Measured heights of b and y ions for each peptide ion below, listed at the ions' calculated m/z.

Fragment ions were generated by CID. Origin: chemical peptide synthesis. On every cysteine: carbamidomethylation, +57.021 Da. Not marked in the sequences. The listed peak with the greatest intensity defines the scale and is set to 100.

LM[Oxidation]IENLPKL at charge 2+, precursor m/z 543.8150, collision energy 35
260.197 7 y2+
261.127 25 b2+
357.250 73 y3+
374.211 9 b3+
413.755 36 y7++
470.334 11 y4+
478.268 8 b8++
487.273 18 y8++
503.253 10 b4+
584.377 12 y5+
617.296 8 b5+
713.419 43 y6+
730.380 50 b6+
826.503 100 y7+
827.433 41 b7+
955.528 2 b8+
973.539 4 y8+

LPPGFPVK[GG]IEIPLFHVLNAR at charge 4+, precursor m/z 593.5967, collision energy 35
211.144 2 b2+
356.210 2 y9+++
473.283 1 y4+
474.614 1 y12+++
475.777 2 b8++
485.285 1 y8++
512.287 4 b5+
532.319 1 b9++
533.811 17 y9++
555.326 7 y13+++
572.352 1 y5+
620.700 5 y15+++
653.382 2 b11++
654.875 7 y11++
708.408 3 b7+
709.410 3 y6+
711.417 10 y12++
721.081 100 y18+++
753.432 5 y19+++
832.486 1 y13++

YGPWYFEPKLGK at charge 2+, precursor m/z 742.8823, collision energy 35
317.218 5 y3+
318.145 2 b3+
504.224 7 b4+
542.366 33 y5+
584.777 2 b9++
632.840 100 y10++
661.351 28 y11++
667.287 17 b5+
669.830 4 b11++
671.409 13 y6+
814.356 8 b6+
818.477 52 y7+
943.398 13 b7+
981.540 38 y8+
1167.620 5 y9+
1168.546 7 b9+
1264.672 3 y10+
1281.630 7 b10+
1338.652 9 b11+

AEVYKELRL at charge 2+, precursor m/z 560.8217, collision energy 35
201.087 23 b2+
288.203 8 y2+
300.155 20 b3+
329.716 13 y5++
401.287 42 y3+
411.248 21 y6++
417.224 2 b7++
460.782 100 y7++
463.219 5 b4+
495.274 42 b8++
525.303 11 y8++
530.330 54 y4+
591.314 3 b5+
658.425 51 y5+
720.356 20 b6+
821.488 62 y6+
833.440 2 b7+
920.556 18 y7+

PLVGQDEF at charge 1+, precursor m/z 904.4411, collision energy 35
295.129 1 y2+
310.213 7 b3+
367.234 4 b4+
410.156 5 y3+
495.293 37 b5+
538.214 8 y4+
595.236 20 y5+
610.320 100 b6+
694.304 67 y6+
739.362 67 b7+
807.388 8 y7+

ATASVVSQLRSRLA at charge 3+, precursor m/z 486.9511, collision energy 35
173.092 7 b2+
301.690 1 y5++
331.161 3 b4+
358.232 6 y6++
422.262 9 y7++
430.230 16 b5+
446.272 4 y4+
465.778 18 y8++
507.291 2 b10++
515.312 76 y9++
529.298 3 b6+
564.846 20 y10++
602.373 2 y5+
608.362 42 y11++
616.330 2 b7+
628.857 1 b12++
643.881 100 y12++
685.399 3 b13++
694.404 5 y13++
744.389 1 b8+

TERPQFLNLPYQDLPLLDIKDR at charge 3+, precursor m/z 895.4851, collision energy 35
387.199 5 b3+
418.241 3 y3+
436.764 2 y7++
484.251 4 b4+
485.290 20 y8++
493.756 6 b8++
531.325 14 y4+
541.832 16 y9++
550.298 8 b9++
599.346 6 y10++
612.310 4 b5+
646.352 18 y5+
663.375 2 y11++
680.356 5 b11++
744.906 12 y12++
759.436 24 y6+
793.433 43 y13++
801.899 16 b13++
849.975 18 y14++
858.441 39 b14++
872.462 28 b7+
906.968 3 b15++
963.538 8 y16++
969.573 100 y8+
986.505 19 b8+
1020.052 3 b17++
1037.073 4 y17++
1077.565 10 b18++
1082.657 17 y9+
1099.589 60 b9+
1101.102 28 y18++
1134.107 6 b19++
1149.628 10 y19++
1196.642 2 b10+
1197.684 17 y10+
1255.668 19 b21++
1292.200 2 y21++
1325.742 7 y11+
1359.706 7 b11+
1487.764 2 b12+
1488.806 4 y12+
1585.858 8 y13+
1602.791 8 b13+
1715.875 11 b14+

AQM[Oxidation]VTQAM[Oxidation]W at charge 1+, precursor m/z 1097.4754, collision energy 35
347.138 3 b3+
352.133 3 y2+
423.170 4 y3+
446.207 8 b4+
547.254 14 b5+
551.228 11 y4+
652.276 29 y5+
675.313 28 b6+
746.350 65 b7+
751.344 11 y6+
893.386 100 b8+
898.380 21 y7+